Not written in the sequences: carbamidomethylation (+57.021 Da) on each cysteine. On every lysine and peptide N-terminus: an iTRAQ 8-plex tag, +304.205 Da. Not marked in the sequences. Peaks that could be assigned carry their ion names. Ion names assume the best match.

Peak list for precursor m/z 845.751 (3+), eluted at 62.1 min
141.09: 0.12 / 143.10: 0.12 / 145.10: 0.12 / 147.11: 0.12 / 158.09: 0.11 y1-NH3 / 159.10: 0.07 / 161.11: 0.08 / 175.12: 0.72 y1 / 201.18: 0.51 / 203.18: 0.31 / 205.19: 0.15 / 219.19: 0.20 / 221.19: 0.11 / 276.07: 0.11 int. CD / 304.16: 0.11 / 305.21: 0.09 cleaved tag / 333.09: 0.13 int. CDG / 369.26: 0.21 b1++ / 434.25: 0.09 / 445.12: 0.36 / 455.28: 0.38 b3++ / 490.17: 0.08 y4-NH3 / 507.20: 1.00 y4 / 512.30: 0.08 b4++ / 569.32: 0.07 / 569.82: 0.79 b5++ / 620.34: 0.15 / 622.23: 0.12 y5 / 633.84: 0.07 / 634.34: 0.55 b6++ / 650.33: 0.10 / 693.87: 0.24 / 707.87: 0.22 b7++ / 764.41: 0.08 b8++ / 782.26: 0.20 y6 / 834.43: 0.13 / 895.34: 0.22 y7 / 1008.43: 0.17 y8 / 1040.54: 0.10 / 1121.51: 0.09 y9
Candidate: KGDNDEFLLLCDGCDR [secure]
Mods: only the fixed ones; Formula: C92[13C]14H171N29[15N]2O36S2; Calculated mass: 2534.2355 Da; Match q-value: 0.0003; Source protein: Bromodomain adjacent to zinc finger domain, 2A (Baz2a, A0ABK0LBX1); Residues: 1696-1711; Precursor neutral mass: 2534.231 Da; Residues whose order the peaks leave open: G2-D3, G13-D15

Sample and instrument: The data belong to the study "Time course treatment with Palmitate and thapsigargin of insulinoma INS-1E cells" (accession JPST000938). Sample source (organism): Rattus rattus. Conditions of this sample: material: INS-1E insulinoma cells; strain: INS-1E. The proteins underwent trypsin digestion. Which instrument and fragmentation? LTQ Orbitrap Velos and HCD.